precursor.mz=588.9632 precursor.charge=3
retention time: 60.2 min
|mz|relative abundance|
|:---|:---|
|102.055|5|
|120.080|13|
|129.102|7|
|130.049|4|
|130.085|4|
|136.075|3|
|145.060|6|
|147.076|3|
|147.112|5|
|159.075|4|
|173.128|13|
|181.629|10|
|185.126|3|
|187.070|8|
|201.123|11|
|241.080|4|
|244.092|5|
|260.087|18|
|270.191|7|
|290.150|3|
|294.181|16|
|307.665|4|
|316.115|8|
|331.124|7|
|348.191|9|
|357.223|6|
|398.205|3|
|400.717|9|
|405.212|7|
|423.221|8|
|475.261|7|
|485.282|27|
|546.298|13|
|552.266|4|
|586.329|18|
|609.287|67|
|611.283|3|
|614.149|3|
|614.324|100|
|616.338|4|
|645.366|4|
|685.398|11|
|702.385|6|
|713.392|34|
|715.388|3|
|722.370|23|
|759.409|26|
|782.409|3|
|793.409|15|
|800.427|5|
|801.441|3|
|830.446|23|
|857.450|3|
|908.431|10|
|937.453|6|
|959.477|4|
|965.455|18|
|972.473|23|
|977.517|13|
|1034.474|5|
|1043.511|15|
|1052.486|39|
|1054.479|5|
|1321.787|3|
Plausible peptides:
1. RISQEVSGDALGEEFK (tentative, 50%)
2. RLSQEVSGDALGEEFK (tentative, 50%)
Precursor neutral mass: 1763.868 Da
Peak labels, assuming the first: immonium E (102.055) | immonium F (120.080) | y1-H2O (129.102) | y1-NH3 (130.085) | internal SG (145.060) | y1 (147.112) | internal DA-CO (159.075) | internal IS-CO (173.128) | internal AL (185.126) | internal DA (187.070) | internal IS (201.123) | internal GDA (244.092) | internal SGD (260.087) | b2 (270.191) | y2 (294.181) | b5 2+ (307.665) | internal GEE (316.115) | internal SGDA (331.124) | b6-H2O 2+ (348.191) | b3 (357.223) | b7 2+ (400.717) | y3-H2O (405.212) | y3 (423.221) | b4 (485.282) | y4 (552.266) | a5 (586.329) | y5 (609.287) | b5 (614.324) | a6 (685.398) | b6 (713.392) | y6 (722.370) | b7-H2O (782.409) | y7 (793.409) | b7 (800.427) | b8 (857.450) | y8 (908.431) | y9 (965.455) | b9 (972.473) | y10-H2O (1034.474) | b10 (1043.511) | y10 (1052.486)

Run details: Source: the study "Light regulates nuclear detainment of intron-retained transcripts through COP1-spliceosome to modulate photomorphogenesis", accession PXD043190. Species of origin: Arabidopsis thaliana. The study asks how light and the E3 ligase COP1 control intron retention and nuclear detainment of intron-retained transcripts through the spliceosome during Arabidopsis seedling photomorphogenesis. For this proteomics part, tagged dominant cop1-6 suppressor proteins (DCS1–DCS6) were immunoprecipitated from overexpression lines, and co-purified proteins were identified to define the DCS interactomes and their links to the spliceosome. Experimental condition: genotype: DCS1 overexpression (YFP tag); treatment: immunoprecipitation bait DCS1 (YFP tag). The protease used was trypsin. MS instrument: Orbitrap Fusion | fragmentation: HCD.